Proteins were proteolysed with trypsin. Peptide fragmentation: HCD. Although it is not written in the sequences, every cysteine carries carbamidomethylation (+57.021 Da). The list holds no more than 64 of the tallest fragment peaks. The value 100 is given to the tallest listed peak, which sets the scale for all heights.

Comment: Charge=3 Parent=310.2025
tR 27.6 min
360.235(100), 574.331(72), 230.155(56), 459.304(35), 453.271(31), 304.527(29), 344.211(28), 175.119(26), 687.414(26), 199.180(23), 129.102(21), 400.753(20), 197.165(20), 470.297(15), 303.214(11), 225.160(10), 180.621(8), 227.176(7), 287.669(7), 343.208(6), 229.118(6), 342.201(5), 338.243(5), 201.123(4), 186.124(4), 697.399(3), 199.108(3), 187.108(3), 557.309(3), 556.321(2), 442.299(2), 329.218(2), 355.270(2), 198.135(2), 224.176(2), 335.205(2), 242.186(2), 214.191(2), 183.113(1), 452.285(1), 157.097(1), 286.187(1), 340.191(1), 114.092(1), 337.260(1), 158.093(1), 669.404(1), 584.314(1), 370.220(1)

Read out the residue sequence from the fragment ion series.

With m/z 310.2025 and charge 3+, the precursor has a neutral mass of 927.586 Da.

Beginning at water plus a proton (19.018), read the y ions from the C-terminus:
y1 175.119: +156.101 = R
y2 303.214: +128.095 = K
y3 360.235: +57.021 = G
y4 459.304: +99.069 = V
y5 574.331: +115.027 = D
y6 687.414: +113.083 = L/I
Last y ion to whole peptide (MH+): 241.18 = maybe K + L/I; order not shown

Reading the b ions from the N-terminus, with a proton (1.007) as the start:
b2 242.186: +241.179 = maybe K + L/I; order not shown
b3 355.270: +113.084 = L/I
b4 470.297: +115.027 = D

Together the steps give [241.179 Da]LDVGKR, with each open stretch written as its mass. Any L could be I.

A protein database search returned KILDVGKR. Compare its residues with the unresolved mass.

Gap 241.179 -> KI (241.179)
Peptide mass: 927.587 Da (calculated).

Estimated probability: 0.99
What each peak is: int. VG-CO (129.102); int. VG (157.097); y1-NH3 (158.093); y1 (175.119); y3^2 (180.621); int. GK (186.124); int. IL-CO (199.180); int. LD-CO (201.123); a2 (214.191); b2-H2O (224.176); b2-NH3 (225.160); int. IL (227.176); int. LD (229.118); y4^2 (230.155); b2 (242.186); y2-NH3 (286.187); y5^2 (287.669); y2 (303.214); precursor-NH3^3 (304.527); y6-H2O^2 (335.205); b3-H2O (337.260); b3-NH3 (338.243); int. ILD (342.201); y3-NH3 (343.208); y6^2 (344.211); b3 (355.270); y3 (360.235); y7^2 (400.753); a4 (442.299); b4-H2O (452.285); b4-NH3 (453.271); y4 (459.304); b4 (470.297); y5-H2O (556.321); y5-NH3 (557.309); y5 (574.331); y6-H2O (669.404); y6 (687.414)